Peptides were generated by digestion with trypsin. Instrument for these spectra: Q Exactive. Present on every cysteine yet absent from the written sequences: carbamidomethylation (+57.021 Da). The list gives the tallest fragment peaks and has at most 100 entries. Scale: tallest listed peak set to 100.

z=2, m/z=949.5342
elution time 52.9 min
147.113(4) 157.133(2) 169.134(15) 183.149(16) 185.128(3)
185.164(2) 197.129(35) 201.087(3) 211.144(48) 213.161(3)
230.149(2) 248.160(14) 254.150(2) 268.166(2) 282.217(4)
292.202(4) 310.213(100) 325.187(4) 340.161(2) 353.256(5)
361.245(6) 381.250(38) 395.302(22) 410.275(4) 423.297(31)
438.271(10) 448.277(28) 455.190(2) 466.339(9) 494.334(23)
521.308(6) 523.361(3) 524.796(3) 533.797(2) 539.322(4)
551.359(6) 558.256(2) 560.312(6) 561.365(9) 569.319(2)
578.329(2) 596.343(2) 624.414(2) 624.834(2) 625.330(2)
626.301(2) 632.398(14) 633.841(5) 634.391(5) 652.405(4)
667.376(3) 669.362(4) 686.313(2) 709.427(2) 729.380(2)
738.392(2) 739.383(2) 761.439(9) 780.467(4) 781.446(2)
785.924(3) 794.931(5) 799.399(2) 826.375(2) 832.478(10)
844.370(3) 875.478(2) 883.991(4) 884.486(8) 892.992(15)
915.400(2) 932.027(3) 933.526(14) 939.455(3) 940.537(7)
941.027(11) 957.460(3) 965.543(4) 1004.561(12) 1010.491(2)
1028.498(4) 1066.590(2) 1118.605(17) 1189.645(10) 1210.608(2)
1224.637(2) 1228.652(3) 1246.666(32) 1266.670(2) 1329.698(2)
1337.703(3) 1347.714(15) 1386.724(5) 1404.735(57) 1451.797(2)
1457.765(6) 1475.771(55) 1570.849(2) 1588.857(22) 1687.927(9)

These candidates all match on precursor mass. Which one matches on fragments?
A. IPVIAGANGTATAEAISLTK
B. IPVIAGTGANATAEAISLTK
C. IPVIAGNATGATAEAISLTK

IPVIAGTGANATAEAISLTK, listed as B. Ion matches (b and y): 27 for A, 33 for B and 27 for C.

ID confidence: confident
Peak assignments: 310.213 b3, 1404.735 y15, 1475.771 y16, 211.144 b2, 381.250 int(PVIA), 197.129 int(PV), 1246.666 y13, 423.297 b4, 448.277 y4, 494.334 b5, 1588.857 y17, 395.302 a4, 1118.605 y11, 183.149 a2, 1347.714 y14, 892.992 y19(2+), 169.134 int(PV-CO), 933.526 y9, 248.160 y2, 632.398 y6, 1004.561 y10, 941.027 precursor-NH3(2+), 1189.645 y12, 832.478 y8, 438.271 int(PVIAG), 561.365 y5, 1687.927 y18, 761.439 y7, 466.339 a5, 884.486 y19-NH3(2+), 940.537 precursor-H2O(2+), 551.359 b6, 361.245 y3, 1457.765 y16-H2O, 794.931 y17(2+), 1386.724 y15-H2O, 634.391 b7-H2O, 965.543 b11, 147.113 y1, 883.991 y19-H2O(2+), 539.322 int(PVIAGT), 780.467 b9, 282.217 a3, 652.405 b7, 292.202 b3-H2O, 1337.703 b15, 185.128 int(IA), 213.161 int(VI), 785.924 y17-H2O(2+), 523.361 a6, 1228.652 y13-H2O, 201.087 int(AE), 709.427 b8, 230.149 y2-H2O, 1570.849 y17-H2O, 624.414 a7, 1266.670 b14, 1329.698 y14-H2O, 185.164 int(VI-CO), 738.392 y16(2+), 729.380 y16-H2O(2+), 1066.590 b12, 157.133 int(IA-CO)